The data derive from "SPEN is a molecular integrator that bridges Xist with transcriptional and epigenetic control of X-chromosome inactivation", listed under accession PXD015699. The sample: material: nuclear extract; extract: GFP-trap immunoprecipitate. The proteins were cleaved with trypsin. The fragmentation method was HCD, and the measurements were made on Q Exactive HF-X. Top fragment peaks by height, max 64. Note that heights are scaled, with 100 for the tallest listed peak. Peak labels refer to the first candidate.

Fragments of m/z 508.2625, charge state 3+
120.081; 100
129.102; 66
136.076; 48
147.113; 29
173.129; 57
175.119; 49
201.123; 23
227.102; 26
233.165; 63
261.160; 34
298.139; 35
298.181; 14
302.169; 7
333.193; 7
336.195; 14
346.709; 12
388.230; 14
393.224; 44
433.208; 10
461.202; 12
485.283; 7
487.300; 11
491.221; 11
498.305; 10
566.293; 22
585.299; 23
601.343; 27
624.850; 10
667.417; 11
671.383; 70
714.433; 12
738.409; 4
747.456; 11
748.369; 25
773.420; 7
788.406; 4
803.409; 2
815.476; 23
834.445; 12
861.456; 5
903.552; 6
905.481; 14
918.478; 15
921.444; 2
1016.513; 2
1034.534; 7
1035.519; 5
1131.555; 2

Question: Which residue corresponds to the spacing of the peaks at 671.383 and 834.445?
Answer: The peaks are 163.062 apart, matching tyrosine (Y) with residue mass 163.063.

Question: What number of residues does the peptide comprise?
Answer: 13 residues.

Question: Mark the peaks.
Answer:
m/z 120.081: imm F
m/z 129.102: y1-H2O
m/z 136.076: imm Y
m/z 147.113: y1
m/z 227.102: PE internal
m/z 233.165: a2
m/z 261.160: b2
m/z 298.139: PEA internal
m/z 336.195: y6^2
m/z 461.202: PEAY internal
m/z 487.300: y4
m/z 566.293: y10^2
m/z 671.383: y6
m/z 834.445: y7
m/z 905.481: y8
m/z 1016.513: y9-H2O
m/z 1034.534: y9

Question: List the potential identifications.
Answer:
1. FLMPEAYPSSPRK (confidence 0.99)